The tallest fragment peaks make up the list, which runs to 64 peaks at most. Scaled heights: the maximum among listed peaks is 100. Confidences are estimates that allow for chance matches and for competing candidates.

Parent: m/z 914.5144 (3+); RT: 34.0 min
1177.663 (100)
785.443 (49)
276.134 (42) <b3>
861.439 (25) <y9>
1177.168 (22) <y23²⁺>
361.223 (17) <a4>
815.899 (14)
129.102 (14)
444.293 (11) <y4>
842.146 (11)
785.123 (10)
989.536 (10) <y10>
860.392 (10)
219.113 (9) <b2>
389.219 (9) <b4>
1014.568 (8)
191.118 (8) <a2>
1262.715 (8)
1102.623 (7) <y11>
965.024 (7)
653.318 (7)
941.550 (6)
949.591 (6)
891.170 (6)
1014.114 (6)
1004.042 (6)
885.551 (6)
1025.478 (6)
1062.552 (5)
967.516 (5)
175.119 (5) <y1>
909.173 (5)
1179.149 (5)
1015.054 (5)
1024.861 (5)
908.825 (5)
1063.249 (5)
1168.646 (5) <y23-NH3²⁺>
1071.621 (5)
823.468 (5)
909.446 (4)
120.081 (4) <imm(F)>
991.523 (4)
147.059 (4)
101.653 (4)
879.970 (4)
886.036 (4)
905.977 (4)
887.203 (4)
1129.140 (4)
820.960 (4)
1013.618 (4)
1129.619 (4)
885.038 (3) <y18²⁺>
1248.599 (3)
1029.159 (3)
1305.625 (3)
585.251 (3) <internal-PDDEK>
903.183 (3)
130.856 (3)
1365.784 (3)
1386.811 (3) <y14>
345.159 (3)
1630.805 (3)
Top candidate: AFGLPDDEKGVLIGKVLKGSSADGVLR
Confidence: 90%
Formula: C122H205N33O38; Error: +3.3 ppm; Share of listed intensity explained: 31%; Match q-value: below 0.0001; From protein: 2-alkenal reductase (Amuc_0669, B2UPX1); Location: 271-297; Organism: Akkermansia muciniphila; Measured neutral mass: 2740.521 Da

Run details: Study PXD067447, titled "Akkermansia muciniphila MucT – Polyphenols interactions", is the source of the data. Sampled organism(s): Akkermansia muciniphila ATCC BAA-835. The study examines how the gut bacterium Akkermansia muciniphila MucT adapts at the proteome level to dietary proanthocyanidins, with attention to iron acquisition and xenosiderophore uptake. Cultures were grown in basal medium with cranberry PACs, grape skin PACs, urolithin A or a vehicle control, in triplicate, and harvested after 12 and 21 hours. The protease here was trypsin. The fragmentation method was HCD, and the measurements were made on Orbitrap Exploris 480.